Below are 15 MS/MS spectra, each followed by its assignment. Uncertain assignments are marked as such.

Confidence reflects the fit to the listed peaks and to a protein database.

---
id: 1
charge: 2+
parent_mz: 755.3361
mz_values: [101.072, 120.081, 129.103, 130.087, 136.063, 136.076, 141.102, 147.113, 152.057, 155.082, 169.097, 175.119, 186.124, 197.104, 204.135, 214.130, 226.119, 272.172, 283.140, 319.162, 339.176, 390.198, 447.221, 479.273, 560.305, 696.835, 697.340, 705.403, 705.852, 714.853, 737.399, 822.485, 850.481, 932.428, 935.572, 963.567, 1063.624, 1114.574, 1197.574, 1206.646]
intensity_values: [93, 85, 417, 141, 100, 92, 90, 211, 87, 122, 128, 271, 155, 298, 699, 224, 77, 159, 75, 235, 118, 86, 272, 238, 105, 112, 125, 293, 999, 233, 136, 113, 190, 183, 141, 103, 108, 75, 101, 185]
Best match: not identified

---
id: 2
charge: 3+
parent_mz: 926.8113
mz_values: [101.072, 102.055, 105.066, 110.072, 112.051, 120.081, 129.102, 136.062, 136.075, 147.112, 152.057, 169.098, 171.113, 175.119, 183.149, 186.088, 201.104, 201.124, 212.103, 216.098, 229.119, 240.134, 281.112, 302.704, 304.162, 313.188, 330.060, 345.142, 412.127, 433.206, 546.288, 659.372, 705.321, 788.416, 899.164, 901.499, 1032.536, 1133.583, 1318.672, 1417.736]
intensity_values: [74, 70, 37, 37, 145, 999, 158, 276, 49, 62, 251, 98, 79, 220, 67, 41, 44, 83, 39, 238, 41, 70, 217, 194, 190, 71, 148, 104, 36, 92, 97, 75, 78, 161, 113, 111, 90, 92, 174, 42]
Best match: unidentified

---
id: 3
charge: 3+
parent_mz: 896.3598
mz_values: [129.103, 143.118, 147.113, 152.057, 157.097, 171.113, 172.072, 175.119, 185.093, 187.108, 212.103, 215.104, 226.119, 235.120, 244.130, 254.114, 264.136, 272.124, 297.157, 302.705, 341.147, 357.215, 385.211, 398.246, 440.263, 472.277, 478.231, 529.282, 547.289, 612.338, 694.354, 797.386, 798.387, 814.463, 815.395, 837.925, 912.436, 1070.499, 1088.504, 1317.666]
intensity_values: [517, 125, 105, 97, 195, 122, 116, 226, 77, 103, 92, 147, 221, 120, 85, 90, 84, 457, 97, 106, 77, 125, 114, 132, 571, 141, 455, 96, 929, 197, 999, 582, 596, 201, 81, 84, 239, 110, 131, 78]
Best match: none found

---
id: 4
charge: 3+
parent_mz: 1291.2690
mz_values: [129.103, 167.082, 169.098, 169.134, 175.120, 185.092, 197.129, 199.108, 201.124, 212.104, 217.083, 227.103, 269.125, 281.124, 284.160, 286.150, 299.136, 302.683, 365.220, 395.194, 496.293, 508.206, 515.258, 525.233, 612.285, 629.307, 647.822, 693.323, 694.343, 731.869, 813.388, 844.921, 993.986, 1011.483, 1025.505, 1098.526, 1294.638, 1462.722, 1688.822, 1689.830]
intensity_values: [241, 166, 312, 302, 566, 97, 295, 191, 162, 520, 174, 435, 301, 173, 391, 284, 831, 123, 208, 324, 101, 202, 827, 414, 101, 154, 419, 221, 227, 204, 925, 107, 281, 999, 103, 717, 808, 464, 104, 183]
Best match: unknown

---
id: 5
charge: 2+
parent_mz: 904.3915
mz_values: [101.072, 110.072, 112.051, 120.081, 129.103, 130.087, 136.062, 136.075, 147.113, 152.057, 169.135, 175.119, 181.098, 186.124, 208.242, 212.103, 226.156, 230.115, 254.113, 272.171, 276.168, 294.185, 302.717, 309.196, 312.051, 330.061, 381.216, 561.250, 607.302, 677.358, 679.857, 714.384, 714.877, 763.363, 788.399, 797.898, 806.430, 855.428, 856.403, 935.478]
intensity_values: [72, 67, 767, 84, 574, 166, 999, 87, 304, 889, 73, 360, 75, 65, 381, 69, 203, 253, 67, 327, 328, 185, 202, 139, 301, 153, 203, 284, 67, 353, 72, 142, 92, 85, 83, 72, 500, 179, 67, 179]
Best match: not identified

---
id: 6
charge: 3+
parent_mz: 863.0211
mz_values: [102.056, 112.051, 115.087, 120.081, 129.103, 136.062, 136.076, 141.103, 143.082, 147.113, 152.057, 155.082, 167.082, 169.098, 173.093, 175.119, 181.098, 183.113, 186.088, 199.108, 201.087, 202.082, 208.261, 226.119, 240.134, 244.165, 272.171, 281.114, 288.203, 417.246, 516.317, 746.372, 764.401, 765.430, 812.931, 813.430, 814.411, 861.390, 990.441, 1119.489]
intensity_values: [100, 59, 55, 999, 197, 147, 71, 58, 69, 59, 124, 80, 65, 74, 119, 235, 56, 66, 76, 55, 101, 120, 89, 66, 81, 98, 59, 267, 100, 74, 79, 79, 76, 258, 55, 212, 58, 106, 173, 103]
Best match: TGPGNTDRGDGTMT(+79.97)PQDEEMELR (very low, 30%); alternatively T(+79.97)GPGNTDRGDGTMTPQDEEMELR (very low, 15%); alternatively TGPGNT(+79.97)DRGDGTMTPQDEEMELR (very low, 10%)
Peak labels for the leading candidate:
y1: 175.119
y2: 288.203
immonium E: 102.056
y3: 417.246

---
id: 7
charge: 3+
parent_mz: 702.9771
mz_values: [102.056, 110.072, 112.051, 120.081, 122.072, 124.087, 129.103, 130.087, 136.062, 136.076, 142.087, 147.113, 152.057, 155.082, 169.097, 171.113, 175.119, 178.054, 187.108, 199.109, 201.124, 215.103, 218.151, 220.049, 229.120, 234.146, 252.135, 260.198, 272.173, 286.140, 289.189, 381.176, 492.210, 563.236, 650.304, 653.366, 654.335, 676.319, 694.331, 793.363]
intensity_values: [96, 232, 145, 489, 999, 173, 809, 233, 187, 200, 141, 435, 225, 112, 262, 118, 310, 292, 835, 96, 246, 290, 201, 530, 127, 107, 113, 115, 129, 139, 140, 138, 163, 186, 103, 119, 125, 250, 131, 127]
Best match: no confident match

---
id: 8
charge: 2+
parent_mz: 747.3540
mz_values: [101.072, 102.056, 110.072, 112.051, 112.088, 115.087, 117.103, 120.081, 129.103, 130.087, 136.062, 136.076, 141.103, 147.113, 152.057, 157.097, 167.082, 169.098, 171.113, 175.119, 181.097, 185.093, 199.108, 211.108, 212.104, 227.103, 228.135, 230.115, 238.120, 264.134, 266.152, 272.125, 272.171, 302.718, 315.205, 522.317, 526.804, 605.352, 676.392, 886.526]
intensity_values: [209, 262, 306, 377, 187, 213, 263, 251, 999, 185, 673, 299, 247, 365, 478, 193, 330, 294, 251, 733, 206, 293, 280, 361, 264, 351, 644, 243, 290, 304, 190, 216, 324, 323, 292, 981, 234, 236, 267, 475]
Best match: unidentified

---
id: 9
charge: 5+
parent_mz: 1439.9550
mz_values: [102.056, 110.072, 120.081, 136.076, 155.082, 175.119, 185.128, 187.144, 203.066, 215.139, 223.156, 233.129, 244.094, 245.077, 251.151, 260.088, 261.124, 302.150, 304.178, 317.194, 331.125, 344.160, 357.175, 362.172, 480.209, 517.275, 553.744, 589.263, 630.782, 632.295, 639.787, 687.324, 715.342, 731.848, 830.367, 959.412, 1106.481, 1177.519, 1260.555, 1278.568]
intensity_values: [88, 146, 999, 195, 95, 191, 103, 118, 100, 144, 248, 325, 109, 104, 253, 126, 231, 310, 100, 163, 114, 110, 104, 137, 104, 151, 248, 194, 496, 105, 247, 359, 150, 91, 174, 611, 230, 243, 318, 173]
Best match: none found

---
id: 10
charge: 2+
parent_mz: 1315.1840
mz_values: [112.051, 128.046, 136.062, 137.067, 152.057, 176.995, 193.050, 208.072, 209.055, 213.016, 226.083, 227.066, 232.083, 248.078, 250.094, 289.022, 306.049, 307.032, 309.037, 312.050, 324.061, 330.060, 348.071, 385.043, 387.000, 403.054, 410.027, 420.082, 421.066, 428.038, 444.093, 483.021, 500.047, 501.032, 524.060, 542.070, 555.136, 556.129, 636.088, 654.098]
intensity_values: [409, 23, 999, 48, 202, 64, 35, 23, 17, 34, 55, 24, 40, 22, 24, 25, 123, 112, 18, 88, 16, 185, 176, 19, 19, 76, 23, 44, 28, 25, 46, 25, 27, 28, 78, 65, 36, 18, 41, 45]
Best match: unidentified

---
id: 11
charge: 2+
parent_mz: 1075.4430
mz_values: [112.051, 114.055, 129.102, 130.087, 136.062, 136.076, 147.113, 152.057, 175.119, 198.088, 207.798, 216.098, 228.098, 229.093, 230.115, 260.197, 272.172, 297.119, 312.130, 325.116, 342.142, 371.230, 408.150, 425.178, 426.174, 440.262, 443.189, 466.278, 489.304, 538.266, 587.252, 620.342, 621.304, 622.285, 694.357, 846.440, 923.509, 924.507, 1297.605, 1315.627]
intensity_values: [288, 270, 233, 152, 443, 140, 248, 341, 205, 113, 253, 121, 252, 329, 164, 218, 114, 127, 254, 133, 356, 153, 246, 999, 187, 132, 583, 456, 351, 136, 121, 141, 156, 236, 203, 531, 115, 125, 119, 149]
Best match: (+42.01)-ANNTIT(+79.97)PSSS(+79.97)EPEMTQIK (low, 40%); alternatively (+42.01)-ANNTIT(+79.97)PSS(+79.97)SEPEMTQIK (very low, 35%); alternatively (+42.01)-ANNTIT(+79.97)PS(+79.97)SSEPEMTQIK (very low, 20%)
Source protein: DUF914 domain membrane protein (NCU00542, Q7SCI3)
Protein positions: 2-19
Peak labels for the leading candidate:
b4-H2O: 425.178
b4: 443.189
y7: 846.440
b3: 342.142
y4: 489.304
int. NN: 229.093
b1: 114.055
b2: 228.098
y1: 147.113
y1-H2O: 129.102
y2: 260.197
int. TQ: 230.115
y3-NH3: 371.230
y1-NH3: 130.087
y12-H3PO4: 1315.627
y5: 620.342
b5-H2O: 538.266
b3-NH3: 325.116
int. PEMTQ: 587.252
int. NT: 216.098
int. NT-H2O: 198.088

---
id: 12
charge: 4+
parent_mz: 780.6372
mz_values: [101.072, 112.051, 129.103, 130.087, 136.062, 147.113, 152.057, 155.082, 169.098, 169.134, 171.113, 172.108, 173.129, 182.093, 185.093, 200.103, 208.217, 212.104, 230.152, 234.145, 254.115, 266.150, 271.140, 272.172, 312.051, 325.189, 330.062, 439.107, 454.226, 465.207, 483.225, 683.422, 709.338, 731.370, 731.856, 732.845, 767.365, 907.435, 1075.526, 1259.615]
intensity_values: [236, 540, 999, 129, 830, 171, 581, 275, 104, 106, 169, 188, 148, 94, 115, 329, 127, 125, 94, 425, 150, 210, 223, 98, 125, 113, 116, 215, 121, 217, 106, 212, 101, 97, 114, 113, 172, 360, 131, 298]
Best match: QAAQTVADVKS(+79.97)PVQQTKPSPAPTSTTADSK (moderate, 70%); alternatively QAAQTVADVKSPVQQT(+79.97)KPSPAPTSTTADSK (very low, 10%); alternatively QAAQT(+79.97)VADVKSPVQQTKPSPAPTSTTADSK (very low, 10%)
Source protein: LsmAD domain-containing protein (NCU05400, Q1K8R9)
Protein positions: 360-389
Peak labels for the leading candidate:
y1-H2O: 129.103
y2: 234.145
y9: 907.435
b2: 200.103
y13: 1259.615
a1: 101.072
b3: 271.140
int. PAP: 266.150
a2: 172.108
b8-H2O: 767.365
y1: 147.113
b3-NH3: 254.115
y11: 1075.526
y1-NH3: 130.087
y9++: 454.226
int. PVQ: 325.189
b5-NH3: 483.225
y7: 709.338
b2-H2O: 182.093

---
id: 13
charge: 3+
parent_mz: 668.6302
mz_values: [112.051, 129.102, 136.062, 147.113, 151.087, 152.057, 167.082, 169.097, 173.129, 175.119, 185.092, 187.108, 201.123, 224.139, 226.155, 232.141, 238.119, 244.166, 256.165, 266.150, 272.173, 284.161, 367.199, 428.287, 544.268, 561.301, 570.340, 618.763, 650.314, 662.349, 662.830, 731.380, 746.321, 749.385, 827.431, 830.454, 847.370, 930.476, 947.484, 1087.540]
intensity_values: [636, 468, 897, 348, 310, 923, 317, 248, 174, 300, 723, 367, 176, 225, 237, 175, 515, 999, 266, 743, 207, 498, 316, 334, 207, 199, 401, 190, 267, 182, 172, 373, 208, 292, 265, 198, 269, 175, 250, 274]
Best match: (+42.01)-AAVTVS(+79.97)PAAS(+79.97)PTSTTTSPR (high, 90%); alternatively (+42.01)-AAVT(+79.97)VSPAAS(+79.97)PTSTTTSPR (very low, 10%)
Modified residues: acetylation on the N-terminus, phosphorylation on S6 and phosphorylation on S10
Error: +1.9 ppm
Source protein: Chitin synthase activator (NCU09322, V5IRJ9)
Protein positions: 2-20
Peak labels for the leading candidate:
b3-H2O: 266.150
b2: 185.092
b3: 284.161
b2-H2O: 167.082
b4-H2O: 367.199
y1: 175.119
y7: 749.385
y11-H3PO4: 1087.540
a3: 256.165
y9: 947.484
y2: 272.173
y5-NH3: 544.268
y5: 561.301
y6: 662.349

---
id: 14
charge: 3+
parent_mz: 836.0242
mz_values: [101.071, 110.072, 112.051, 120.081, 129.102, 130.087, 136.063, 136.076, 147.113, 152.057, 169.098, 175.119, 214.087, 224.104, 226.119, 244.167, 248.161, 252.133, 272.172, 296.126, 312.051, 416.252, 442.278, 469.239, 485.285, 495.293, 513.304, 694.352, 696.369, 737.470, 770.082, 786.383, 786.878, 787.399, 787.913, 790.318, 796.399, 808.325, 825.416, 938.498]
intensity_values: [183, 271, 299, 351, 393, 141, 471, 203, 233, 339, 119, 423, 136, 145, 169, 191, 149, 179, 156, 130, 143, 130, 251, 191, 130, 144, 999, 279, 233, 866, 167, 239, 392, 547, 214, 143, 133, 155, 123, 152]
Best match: AST(+79.97)PDKQPPSSFM(+15.99)LENS(+79.97)PPATK (moderate, 65%); alternatively AS(+79.97)TPDKQPPSSFM(+15.99)LENS(+79.97)PPATK (very low, 25%)
Source protein: Actin-interacting protein (bud6, Q7RVZ1)
Protein positions: 520-541
Peak labels for the leading candidate:
y5: 513.304
y1-H2O: 129.102
immonium F: 120.081
y1: 147.113
y7-H3PO4: 696.369
int. PDKQ: 469.239
immonium Q: 101.071
b7: 808.325
y9-H3PO4: 938.498
y2: 248.161
y5-H2O: 495.293
b7-H2O: 790.318
y1-NH3: 130.087
y4: 416.252
y8-H3PO4: 825.416

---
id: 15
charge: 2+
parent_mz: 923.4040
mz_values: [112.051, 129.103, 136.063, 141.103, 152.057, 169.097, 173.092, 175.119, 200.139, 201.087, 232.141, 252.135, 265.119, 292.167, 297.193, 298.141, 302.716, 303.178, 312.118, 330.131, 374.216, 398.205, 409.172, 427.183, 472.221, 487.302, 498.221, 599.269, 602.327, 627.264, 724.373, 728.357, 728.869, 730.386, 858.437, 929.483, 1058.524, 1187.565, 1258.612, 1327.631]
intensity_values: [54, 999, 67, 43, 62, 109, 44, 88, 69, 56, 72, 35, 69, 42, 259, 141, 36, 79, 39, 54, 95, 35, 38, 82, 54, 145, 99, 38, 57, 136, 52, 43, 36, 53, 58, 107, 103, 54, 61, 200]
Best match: EYKS(+79.97)AEEAQQDLAAGR (very high, 98%)
Modified residues: phosphorylation on S4
Error: -0.4 ppm
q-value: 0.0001
Source protein: Uncharacterized protein (NCU00420, U9WH02)
Protein positions: 355-370
Peak labels:
y13-H3PO4: 1327.631
y5: 487.302
y9: 929.483
y10: 1058.524
y4: 374.216
y1: 175.119
y3: 303.178
y2: 232.141
a2: 265.119
y12: 1258.612
y8: 858.437
y6: 602.327
int. AEE: 330.131
y11: 1187.565
y7: 730.386
int. AEE-H2O: 312.118

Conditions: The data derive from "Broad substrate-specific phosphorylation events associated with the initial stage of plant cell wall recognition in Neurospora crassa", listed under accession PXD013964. The sample comes from Neurospora crassa. Peptides were produced with trypsin as the protease. Mass spectrometer: Q Exactive.